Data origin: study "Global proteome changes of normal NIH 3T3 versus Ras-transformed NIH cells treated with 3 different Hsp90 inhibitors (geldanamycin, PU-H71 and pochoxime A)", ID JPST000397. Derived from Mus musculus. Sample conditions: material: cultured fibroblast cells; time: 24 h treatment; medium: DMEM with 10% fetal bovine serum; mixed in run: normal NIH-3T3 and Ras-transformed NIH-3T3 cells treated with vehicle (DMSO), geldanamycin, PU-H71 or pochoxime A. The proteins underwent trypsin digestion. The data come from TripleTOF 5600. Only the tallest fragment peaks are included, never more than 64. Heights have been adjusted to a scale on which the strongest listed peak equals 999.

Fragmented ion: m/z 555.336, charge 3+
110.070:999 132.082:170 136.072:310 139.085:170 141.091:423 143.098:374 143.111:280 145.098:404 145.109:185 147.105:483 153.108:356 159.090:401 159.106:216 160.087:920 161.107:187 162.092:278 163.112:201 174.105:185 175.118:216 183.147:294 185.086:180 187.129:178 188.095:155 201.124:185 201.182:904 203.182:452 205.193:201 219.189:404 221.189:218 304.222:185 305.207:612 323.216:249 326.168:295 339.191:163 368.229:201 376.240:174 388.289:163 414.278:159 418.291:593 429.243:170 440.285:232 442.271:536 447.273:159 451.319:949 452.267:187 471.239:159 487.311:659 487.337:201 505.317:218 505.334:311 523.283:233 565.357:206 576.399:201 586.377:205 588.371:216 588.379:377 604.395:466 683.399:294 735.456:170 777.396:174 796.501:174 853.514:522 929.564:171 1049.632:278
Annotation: {"451.319": "y1", "588.379": "y2", "735.456": "y3", "368.229": "y3^2+", "418.291": "b1", "505.334": "b2", "604.395": "b3", "929.564": "b6", "487.311": "b2-18", "586.377": "b3-18", "576.399": "a3", "110.070": "immonium H"}
Top hit: [iTRAQ8plex]-ISVPIDFHK[iTRAQ8plex] (firm)
Mods: an iTRAQ 8-plex tag on the N-terminus and an iTRAQ 8-plex tag on K9
Elemental formula: C64[13C]14H126N18[15N]2O19
Bonds covered: 6 of 8
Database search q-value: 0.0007
Taxon: Mus musculus
Stretches of unproven order: P4-D6